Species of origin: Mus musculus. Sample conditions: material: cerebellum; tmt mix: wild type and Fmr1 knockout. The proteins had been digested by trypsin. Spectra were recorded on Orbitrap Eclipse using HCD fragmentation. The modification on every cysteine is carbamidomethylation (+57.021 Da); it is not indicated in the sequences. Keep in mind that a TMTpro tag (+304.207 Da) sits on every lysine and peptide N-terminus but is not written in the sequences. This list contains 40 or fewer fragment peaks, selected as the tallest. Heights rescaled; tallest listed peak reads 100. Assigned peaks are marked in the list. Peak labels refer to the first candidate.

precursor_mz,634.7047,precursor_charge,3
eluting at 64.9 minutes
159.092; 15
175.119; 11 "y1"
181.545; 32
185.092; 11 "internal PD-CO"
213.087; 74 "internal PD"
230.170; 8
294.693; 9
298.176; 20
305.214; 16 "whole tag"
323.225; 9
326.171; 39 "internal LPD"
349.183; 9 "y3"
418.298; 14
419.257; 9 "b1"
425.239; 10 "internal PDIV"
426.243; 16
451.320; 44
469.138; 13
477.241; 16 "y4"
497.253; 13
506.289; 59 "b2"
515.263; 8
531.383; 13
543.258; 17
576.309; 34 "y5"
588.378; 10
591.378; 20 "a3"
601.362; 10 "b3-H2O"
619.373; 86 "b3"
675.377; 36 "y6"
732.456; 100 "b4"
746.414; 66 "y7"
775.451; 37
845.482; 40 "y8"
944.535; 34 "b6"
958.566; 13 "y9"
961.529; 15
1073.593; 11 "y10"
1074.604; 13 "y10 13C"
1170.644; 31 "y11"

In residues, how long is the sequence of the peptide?
15 amino acid residues.

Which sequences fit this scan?
* NSLLPDIVAVVQSSR (99%)

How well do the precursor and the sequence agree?
Theoretical m/z 634.7042; mass error +0.8 ppm.

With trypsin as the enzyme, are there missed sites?
Zero.